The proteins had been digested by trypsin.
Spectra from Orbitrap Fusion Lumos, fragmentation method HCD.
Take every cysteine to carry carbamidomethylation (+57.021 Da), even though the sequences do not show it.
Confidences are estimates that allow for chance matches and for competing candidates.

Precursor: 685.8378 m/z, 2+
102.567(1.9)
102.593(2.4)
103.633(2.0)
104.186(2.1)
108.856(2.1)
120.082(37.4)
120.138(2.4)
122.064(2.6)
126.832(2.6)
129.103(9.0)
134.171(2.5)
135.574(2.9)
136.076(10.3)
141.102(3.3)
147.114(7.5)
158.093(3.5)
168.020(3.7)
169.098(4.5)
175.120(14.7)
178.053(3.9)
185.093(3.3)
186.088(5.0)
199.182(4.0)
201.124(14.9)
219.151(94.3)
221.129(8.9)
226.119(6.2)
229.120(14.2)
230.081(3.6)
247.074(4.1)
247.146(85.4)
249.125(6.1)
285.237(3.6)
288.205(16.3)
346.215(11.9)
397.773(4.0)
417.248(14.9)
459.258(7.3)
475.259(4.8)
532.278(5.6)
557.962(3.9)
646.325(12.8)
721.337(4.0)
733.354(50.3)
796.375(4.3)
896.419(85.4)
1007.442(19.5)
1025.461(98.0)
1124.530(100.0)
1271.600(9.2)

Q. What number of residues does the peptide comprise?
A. It has 11 residues.

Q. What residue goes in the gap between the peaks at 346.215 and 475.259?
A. Gap 129.044: glutamate (E), residue mass 129.043.

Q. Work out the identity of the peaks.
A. {"y(1)+ +R": 175.120, "y(2)+ +I": 288.205, "y(3)+ +Q[Deamidated]": 417.248, "y(4)+ +D": 532.278, "y(5)+ +N": 646.325, "y(6)+ +S": 733.354, "y(7)+ +Y": 896.419, "y(8)+ +E": 1025.461, "y(9)+ +V": 1124.530, "y(10)+ +F": 1271.600, "b(2)+ +VF": 247.146, "b(3)+ +V": 346.215, "b(4)+ +E": 475.259, "y(1)-NH3+": 158.093, "y(8)-H2O+": 1007.442, "a(2)+": 219.151, "int VE-CO": 201.124, "int VE": 229.120, "int ND": 230.081, "Imm-F": 120.082, "Imm-Y": 136.076}

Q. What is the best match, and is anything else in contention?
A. VFVEYSNDQ[Deamidated]IR
Reliability: 99%

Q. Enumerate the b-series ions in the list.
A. b2, b3 and b4.

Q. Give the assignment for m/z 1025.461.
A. You are looking at y(8)+ at m/z 1025.461, which corresponds to the last 8 residues (EYSNDQIR), charge 1+.

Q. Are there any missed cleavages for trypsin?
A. No, none.